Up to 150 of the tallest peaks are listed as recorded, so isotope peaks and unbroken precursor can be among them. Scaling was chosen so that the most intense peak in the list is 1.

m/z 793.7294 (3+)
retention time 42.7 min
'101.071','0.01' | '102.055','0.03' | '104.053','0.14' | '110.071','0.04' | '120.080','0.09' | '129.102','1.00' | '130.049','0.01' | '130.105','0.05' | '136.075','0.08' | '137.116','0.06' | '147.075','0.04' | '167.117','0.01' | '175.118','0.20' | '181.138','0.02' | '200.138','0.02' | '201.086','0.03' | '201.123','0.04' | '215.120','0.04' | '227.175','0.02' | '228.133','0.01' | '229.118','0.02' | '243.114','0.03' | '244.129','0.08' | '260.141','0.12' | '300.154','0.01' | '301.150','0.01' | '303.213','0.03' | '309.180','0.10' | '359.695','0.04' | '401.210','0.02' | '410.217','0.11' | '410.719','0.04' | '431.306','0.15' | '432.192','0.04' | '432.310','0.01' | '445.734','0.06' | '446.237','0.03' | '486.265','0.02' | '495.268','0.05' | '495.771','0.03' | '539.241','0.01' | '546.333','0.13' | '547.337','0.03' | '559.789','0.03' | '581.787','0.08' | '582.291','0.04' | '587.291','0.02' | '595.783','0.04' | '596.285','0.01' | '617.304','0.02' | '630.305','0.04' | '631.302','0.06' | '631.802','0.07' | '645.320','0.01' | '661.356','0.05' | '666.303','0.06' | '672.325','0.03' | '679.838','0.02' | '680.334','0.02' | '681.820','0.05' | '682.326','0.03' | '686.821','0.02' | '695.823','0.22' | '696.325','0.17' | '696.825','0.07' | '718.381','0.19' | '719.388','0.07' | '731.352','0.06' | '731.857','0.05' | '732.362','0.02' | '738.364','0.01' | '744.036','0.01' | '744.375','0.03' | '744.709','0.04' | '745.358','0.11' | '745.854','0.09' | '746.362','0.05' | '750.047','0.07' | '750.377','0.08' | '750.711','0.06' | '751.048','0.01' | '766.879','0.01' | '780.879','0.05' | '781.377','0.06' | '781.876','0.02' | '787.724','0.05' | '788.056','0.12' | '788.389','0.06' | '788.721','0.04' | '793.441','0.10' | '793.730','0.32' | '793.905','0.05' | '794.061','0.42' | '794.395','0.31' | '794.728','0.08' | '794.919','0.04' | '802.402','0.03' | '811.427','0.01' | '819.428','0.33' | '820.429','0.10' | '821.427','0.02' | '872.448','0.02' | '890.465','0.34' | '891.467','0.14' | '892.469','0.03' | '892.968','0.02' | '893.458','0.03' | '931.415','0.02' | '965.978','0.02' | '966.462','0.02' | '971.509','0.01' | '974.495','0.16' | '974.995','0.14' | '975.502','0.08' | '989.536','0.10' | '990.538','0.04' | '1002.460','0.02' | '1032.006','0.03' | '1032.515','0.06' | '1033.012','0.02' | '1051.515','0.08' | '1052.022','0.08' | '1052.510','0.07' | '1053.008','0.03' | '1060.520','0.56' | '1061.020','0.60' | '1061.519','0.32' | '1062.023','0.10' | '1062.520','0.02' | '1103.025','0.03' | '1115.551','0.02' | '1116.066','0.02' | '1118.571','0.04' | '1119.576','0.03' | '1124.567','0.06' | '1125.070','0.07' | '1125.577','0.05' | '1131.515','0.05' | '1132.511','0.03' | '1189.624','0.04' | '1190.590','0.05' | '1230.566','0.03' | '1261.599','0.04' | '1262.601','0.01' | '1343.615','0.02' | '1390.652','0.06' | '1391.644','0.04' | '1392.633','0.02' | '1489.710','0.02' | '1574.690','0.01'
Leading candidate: MKGDYYRYLAEVATGDDKKR (prob. 99%)
PTMs: none; Matched intensity: 75%; Protein match: 14-3-3 protein sigma (SFN, P31947); Taxon: Homo sapiens; Measured neutral mass: 2378.166 Da; Residues the ladder does not order: R7-Y8
Interpreted peaks: 175.118 = y1, 303.213 = y2, 431.306 = y3, 546.333 = y4, 661.356 = y5, 718.381 = y6, 359.695 = y6^2+, 819.428 = y7, 410.217 = y7^2+, 890.465 = y8, 445.734 = y8^2+, 989.536 = y9, 495.268 = y9^2+, 1118.571 = y10, 559.789 = y10^2+, 811.427 = y14^2+, 974.495 = y16^2+, 1032.006 = y17^2+, 1060.520 = y18^2+, 1124.567 = y19^2+, 750.047 = y19^3+, 260.141 = b2, 432.192 = b4, 539.241 = b8^2+, 595.783 = b9^2+, 1261.599 = b10, 631.302 = b10^2+, 1390.652 = b11, 695.823 = b11^2+, 1489.710 = b12, 745.358 = b12^2+, 780.879 = b13^2+, 1103.025 = b19^2+, 802.402 = y7-NH3, 401.210 = y7-H2O^2+, 872.448 = y8-H2O, 486.265 = y9-H2O^2+, 965.978 = y16-NH3^2+, 1051.515 = y18-H2O^2+, 1115.551 = y19-H2O^2+, 243.114 = b2-NH3, 686.821 = b11-H2O^2+, 787.724 = p-H2O^3+, 788.056 = p-NH3^3+, 793.730 = p^3+, 201.086 = int. AE, 201.123 = int. EV-CO, 229.118 = int. EV, 244.129 = int. DK, 300.154 = int. AEV, 301.150 = int. KGD, 102.055 = Imm-E, 104.053 = Imm-M, 136.075 = Imm-Y, 410.719 = y7^2+ isotope, 432.310 = y3 isotope, 446.237 = y8^2+ isotope, 495.771 = y9^2+ isotope, 547.337 = y4 isotope, 596.285 = b9^2+ isotope, 631.802 = b10^2+ isotope, 696.325 = b11^2+ isotope, 696.825 = b11^2+ 2nd isotope, 719.388 = y6 isotope, 745.854 = b12^2+ isotope, 746.362 = b12^2+ 2nd isotope, 750.377 = y19^3+ isotope, 750.711 = y19^3+ 2nd isotope, 751.048 = y19^3+ 3rd isotope, 781.377 = b13^2+ isotope, 781.876 = b13^2+ 2nd isotope, 788.389 = p-NH3^3+ isotope, 788.721 = p-NH3^3+ 2nd isotope, 794.061 = p^3+ isotope, 794.395 = p^3+ 2nd isotope, 794.728 = p^3+ 3rd isotope, 820.429 = y7 isotope, 821.427 = y7 2nd isotope, 891.467 = y8 isotope, 892.469 = y8 2nd isotope, 974.995 = y16^2+ isotope, 975.502 = y16^2+ 2nd isotope, 990.538 = y9 isotope, 1032.515 = y17^2+ isotope, 1033.012 = y17^2+ 2nd isotope, 1052.022 = y18-H2O^2+ isotope, 1061.020 = y18^2+ isotope, 1061.519 = y18^2+ 2nd isotope, 1062.023 = y18^2+ 3rd isotope, 1119.576 = y10 isotope, 1125.070 = y19^2+ isotope, 1125.577 = y19^2+ 2nd isotope, 1262.601 = b10 isotope, 1391.644 = b11 isotope

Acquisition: Material from Homo sapiens was analysed. Digest: trypsin. The peptide ions were fragmented by HCD.